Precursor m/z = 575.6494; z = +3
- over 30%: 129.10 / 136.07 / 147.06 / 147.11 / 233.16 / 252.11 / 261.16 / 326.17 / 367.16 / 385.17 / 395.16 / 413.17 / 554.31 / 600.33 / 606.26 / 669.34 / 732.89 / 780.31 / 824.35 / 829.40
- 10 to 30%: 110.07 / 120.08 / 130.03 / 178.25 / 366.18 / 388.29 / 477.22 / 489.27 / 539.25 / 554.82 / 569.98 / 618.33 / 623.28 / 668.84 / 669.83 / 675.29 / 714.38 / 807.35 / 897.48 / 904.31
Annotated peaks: 147.11: y(1), 388.29: y(3), 897.48: y(8), 554.31: y(10)^2+, 668.84: y(12)^2+, 732.89: y(13)^2+, 261.16: b(2), 618.33: b(5), 669.34: b(12)^2+, 129.10: y(1)-18, 233.16: a(2), 569.98: precursor-17^3+, 326.17: DPL internal, 110.07: Imm-H, 120.08: Imm-F
Interpretation: FLKNDPLGAHEDIKK - probable, 90%
Modifications: none
Calculated monoisotopic mass: 1723.9257 Da
Intensity explained: 35%
Cleavages seen: 6 of 14
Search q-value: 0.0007
Order taken from the database: F1-L2, N4-D5, P6-L7, G8-D12, I13-K14

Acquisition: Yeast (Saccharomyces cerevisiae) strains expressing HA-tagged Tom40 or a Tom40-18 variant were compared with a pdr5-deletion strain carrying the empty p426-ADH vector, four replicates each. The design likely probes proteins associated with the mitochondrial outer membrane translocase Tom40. Recorded for this sample: organism: Saccharomyces cerevisiae. enzyme=trypsin. Fragmentation = HCD.